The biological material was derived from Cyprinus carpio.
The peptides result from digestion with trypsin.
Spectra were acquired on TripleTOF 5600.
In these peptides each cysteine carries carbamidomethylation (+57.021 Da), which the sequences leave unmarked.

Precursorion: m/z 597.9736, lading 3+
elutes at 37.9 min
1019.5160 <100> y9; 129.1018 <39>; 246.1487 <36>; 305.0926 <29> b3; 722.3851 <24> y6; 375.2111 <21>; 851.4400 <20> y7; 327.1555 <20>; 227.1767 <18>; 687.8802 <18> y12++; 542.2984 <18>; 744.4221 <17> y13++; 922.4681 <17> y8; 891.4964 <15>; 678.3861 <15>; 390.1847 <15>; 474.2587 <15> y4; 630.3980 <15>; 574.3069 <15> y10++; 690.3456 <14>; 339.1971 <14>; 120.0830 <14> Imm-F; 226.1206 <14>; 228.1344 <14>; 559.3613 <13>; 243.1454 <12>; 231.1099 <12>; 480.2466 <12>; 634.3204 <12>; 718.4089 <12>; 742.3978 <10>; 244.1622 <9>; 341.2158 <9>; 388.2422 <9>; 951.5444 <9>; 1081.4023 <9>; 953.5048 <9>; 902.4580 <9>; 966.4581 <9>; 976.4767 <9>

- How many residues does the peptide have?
  The peptide has 16 residues.

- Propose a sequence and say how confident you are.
  * SGCIINKPAEFTVEAR - near certain